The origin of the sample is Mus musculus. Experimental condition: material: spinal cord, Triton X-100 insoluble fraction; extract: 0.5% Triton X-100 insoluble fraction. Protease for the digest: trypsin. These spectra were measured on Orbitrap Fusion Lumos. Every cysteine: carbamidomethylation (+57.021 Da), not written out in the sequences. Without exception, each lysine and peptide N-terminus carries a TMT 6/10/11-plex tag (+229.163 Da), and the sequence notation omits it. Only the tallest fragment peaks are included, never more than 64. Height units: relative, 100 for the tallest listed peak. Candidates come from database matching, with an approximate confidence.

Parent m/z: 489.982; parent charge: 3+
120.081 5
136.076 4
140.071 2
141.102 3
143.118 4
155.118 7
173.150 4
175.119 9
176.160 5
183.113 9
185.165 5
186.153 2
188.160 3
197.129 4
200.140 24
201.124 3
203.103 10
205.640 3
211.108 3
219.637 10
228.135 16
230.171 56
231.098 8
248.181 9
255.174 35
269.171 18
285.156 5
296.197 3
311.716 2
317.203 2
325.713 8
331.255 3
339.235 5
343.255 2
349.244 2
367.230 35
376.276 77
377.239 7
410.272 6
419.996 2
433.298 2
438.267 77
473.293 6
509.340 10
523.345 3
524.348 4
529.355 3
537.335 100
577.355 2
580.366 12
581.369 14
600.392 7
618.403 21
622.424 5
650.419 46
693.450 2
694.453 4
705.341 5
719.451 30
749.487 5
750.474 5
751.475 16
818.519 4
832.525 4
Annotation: 183.113 [internal VT-H2O], 201.124 [internal VT], 203.103 [internal TE-CO], 219.637 [b2++], 230.171 [whole tag], 231.098 [internal TE], 269.171 [b3++], 325.713 [b4++], 339.235 [a1+], 367.230 [b1+], 376.276 [y1+], 410.272 [a2+], 438.267 [b2+], 509.340 [a3+], 537.335 [b3+], 600.392 [y3-H2O+], 618.403 [y3+], 622.424 [a4+], 650.419 [b4+], 719.451 [y4+], 749.487 [b5+], 818.519 [y5+], 832.525 [b6-H2O+]
Interpretation: HAVLVTELK (very strong, 99%)
Modifications: only the fixed ones
Bond coverage: 7 of 8
Organism: Mus musculus
Measured neutral mass: 1466.924 Da